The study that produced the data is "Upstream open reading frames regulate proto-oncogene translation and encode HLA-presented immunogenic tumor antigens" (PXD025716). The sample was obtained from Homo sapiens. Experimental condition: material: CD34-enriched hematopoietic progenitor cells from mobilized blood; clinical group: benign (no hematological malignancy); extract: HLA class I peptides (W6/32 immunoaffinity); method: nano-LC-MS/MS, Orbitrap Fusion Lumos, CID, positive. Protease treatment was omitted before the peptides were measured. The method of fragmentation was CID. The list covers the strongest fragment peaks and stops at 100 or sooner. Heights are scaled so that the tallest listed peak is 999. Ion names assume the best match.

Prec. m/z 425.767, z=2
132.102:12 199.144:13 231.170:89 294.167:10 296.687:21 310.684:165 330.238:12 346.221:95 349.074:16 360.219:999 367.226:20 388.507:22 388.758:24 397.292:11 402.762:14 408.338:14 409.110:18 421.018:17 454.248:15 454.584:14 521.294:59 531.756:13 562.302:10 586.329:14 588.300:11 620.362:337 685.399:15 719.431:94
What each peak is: 132.102 = y1 | 199.144 = internal VV | 231.170 = y2 | 294.167 = b2 | 310.684 = b6²⁺ | 330.238 = y3 | 360.219 = b7²⁺ | 521.294 = b5 | 620.362 = b6 | 719.431 = b7
Candidates:
- HRGAVVVL: 90%
Formula: C38H67N13O9 | Cleavages seen: 4 of 7 | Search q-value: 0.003 | Taxon: Homo sapiens | Neutral mass: 849.519 Da | Stretches of unproven order: H1-R2, G3-V5